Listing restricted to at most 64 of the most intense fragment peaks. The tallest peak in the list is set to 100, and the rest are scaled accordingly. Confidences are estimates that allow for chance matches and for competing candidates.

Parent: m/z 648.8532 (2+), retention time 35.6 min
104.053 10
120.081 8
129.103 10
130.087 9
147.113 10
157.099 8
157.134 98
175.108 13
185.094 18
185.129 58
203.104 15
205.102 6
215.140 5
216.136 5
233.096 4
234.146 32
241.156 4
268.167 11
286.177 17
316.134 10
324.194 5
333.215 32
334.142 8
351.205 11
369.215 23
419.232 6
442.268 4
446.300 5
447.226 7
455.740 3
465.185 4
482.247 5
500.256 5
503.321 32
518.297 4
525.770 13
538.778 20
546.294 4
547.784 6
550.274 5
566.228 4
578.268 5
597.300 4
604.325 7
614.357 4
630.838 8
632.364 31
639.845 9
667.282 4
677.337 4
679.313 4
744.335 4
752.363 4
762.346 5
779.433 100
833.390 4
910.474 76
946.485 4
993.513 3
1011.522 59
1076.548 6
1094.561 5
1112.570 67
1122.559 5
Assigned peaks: y1 147.11, y2 234.15, y3 333.22, y4 446.30, y5 503.32, y6 632.36, y7 779.43, y8 910.47, y8^2+ 455.74, y9 1011.52, y10 1112.57, b2 185.13, b3 286.18, y1-H2O 129.10, y1-NH3 130.09, y2-H2O 216.14, y6-H2O 614.36, y8-NH3^2+ 447.23, y9-H2O 993.51, y10-H2O 1094.56, y10-H2O^2+ 547.78, y11-H2O^2+ 604.33, b3-H2O 268.17, b4-H2O 369.22, b5-H2O 500.26, b8-H2O 833.39, a2 157.13, parent-H2O^2+ 639.85, int TT-CO 175.11, int TT-H2O 185.09, int TT 203.10, int TM-CO 205.10, int LT 215.14, int TM 233.10, int TTM-H2O 316.13, int TTM 334.14, int MFEG 465.19, Imm-M 104.05, Imm-F 120.08
Putative peptide: ALTTMFEGIVSK (very high)
Modified residues: none | Formula: C58H97N13O18S | Calculated mass: 1295.6795 Da | Protein match: histidine kinase (DVU_0013, Q72G47) | Protein positions: 283-294 | Species: Nitratidesulfovibrio vulgaris | Precursor neutral mass: 1295.692 Da | Residues whose order the peaks leave open: A1-L2

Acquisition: Organisms in this study: Nitratidesulfovibrio vulgaris str. Hildenborough and Methanococcus maripaludis S2. Sample conditions: material: whole cells; medium: CCMA medium, anaerobic, 37 °C; time: stationary phase. Proteins were subjected to digestion with trypsin. Acquisition: HCD on Orbitrap Exploris 480.